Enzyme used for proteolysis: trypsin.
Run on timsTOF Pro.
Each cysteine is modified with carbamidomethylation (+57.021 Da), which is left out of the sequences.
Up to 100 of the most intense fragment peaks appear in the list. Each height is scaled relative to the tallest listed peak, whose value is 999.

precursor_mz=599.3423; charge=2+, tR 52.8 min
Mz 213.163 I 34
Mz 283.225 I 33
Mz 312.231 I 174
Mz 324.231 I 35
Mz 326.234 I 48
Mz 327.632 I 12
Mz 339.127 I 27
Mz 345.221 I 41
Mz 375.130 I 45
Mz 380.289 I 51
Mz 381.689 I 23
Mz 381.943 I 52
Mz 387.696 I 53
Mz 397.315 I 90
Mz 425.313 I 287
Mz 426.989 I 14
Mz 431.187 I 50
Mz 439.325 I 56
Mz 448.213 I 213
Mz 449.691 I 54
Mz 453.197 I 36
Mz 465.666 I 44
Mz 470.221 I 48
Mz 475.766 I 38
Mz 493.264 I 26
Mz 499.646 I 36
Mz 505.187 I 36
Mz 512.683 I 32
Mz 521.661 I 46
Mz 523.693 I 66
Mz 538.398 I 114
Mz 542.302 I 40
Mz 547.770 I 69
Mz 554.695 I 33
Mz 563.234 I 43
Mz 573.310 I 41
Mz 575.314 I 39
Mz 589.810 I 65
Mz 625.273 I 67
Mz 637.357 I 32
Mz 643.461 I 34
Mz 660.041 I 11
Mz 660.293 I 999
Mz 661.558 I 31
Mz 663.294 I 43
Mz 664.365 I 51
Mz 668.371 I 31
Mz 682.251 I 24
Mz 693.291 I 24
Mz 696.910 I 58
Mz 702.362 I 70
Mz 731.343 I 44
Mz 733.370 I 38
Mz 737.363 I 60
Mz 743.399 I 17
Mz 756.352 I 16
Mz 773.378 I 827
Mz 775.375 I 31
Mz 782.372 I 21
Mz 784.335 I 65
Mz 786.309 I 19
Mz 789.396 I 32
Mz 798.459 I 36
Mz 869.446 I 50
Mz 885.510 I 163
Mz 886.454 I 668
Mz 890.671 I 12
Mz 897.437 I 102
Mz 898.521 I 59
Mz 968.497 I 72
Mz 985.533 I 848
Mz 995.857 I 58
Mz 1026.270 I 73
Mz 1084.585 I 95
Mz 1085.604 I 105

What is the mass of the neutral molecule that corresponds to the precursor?
Mass (neutral) 1196.670 Da, computed as (m/z − 1.00728) × 2.

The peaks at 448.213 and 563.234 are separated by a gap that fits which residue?
The gap is 115.021, which matches aspartate (D), residue mass 115.027.

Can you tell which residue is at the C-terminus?
Arginine, written R.

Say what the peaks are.
y6 = 660.293; y9 = 985.533; y7 = 773.378; y8 = 886.454; b4 = 425.313; y4 = 448.213; b3 = 312.231; b5 = 538.398; y10 = 1084.585; a4 = 397.315; y9-NH3 = 968.497; y8-NH3 = 869.446; y4-NH3 = 431.187; y5 = 563.234; b2 = 213.163; y9++ = 493.264; y7-NH3 = 756.352

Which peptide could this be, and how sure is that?
IVVILPDSGER
Probability: 99%
Other possibilities: nothing close

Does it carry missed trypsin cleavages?
No.

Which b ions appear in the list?
b2, b3, b4 and b5.

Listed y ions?
y4, y5, y6, y7, y8, y9 and y10.